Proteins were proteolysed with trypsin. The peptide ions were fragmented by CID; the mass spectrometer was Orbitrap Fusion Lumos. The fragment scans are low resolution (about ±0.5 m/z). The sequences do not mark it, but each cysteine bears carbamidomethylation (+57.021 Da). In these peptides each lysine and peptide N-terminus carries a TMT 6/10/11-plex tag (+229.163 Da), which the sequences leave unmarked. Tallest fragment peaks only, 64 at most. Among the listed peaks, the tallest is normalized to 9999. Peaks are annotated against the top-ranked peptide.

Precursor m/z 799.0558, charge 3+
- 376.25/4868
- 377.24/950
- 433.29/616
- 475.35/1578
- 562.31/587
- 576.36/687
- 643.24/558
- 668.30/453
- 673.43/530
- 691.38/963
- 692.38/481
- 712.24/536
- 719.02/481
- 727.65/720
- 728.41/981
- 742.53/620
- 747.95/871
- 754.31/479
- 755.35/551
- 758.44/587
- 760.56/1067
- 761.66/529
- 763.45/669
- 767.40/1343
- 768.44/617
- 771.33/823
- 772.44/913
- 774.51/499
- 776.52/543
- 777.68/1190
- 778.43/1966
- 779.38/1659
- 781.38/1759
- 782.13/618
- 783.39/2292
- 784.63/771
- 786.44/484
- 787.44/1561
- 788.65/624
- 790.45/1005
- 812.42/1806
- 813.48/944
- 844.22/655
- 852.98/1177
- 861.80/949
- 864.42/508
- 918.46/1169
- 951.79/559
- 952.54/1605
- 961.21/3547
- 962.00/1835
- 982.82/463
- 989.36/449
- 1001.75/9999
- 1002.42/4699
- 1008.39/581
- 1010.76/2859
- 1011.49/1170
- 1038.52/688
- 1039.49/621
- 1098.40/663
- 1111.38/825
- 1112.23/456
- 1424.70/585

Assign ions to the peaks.
376.25 y1, 377.24 y1 isotope, 475.35 y2, 576.36 y3, 668.30 b3, 673.43 y4-18, 691.38 y4, 692.38 y4 isotope, 778.43 y5, 783.39 y11-18^2, 812.42 b5, 813.48 b5 isotope, 852.98 b12^2, 864.42 y13^2, 961.21 b14^2, 1002.42 y15^2, 1010.76 b15^2

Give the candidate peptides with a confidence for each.
* YQFGSPEWDDYSDTVK | almost certain, 99%

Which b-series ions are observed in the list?
b3, b5, b12, b14 and b15.

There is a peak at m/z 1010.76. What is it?
The m/z 1010.76 peak is b15^2, meaning the first 15 residues (YQFGSPEWDDYSDTV), charge 2+.

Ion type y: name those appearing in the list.
y1, y2, y3, y4, y5, y13 and y15.